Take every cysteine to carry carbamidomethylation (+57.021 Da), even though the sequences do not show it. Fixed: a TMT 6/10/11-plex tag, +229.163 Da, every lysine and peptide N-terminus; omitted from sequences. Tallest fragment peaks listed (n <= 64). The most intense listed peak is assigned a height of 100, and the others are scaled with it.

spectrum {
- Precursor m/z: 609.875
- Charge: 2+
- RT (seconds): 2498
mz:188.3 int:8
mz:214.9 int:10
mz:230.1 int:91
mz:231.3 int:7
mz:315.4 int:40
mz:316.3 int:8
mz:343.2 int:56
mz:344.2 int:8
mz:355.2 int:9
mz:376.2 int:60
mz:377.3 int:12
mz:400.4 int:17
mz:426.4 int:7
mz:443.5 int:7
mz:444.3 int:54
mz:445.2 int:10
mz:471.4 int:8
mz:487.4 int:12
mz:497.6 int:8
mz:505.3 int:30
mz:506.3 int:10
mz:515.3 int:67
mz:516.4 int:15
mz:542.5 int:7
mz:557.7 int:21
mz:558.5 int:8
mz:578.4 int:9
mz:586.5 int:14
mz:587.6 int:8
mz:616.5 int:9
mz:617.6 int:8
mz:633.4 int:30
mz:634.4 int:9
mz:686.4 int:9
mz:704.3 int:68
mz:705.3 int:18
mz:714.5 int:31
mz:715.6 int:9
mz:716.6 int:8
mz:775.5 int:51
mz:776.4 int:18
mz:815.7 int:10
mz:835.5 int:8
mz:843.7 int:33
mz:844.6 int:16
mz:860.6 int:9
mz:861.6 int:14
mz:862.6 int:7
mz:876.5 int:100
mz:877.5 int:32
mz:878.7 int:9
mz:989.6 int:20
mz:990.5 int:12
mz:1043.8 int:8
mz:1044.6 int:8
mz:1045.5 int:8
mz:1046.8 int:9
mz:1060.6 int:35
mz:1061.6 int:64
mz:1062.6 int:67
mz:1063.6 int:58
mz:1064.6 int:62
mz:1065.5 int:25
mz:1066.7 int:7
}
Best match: LTAAQEK, confident
Molecular formula: C48[13C]8H97N11[15N]2O16
Theoretical neutral mass: 1217.7385 Da
Intensity explained: 47%
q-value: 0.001
Observed mass: 1217.735 Da
Order not shown by the fragments: none
Peak assignments:
343.2 → b1
376.2 → y1
377.3 → y1 isotope
426.4 → b2-H2O
444.3 → b2
445.2 → b2 isotope
487.4 → a3
505.3 → y2
506.3 → y2 isotope
515.3 → b3
516.4 → b3 isotope
633.4 → y3
634.4 → y3 isotope
686.4 → a5 or y4-H2O
704.3 → y4
705.3 → y4 isotope
714.5 → b5
715.6 → b5 isotope
775.5 → y5
776.4 → y5 isotope
876.5 → y6
877.5 → y6 isotope

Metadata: The sample material stems from Pelagomonas calceolata. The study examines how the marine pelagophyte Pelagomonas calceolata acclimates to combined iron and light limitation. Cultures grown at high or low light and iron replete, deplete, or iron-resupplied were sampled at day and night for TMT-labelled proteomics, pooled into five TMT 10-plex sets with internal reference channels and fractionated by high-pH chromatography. Sample conditions: strain: CCMP1756; material: cells; medium: Aquil synthetic seawater; mixed conditions: iron replete, deplete and resupply at high and low light, day and night, plus pooled reference; fraction: 10. Peptides were produced with trypsin as the protease. Tandem mass spectra were obtained on LTQ Orbitrap Velos by means of CID fragmentation. Expect fragment mass errors of up to 0.5 m/z.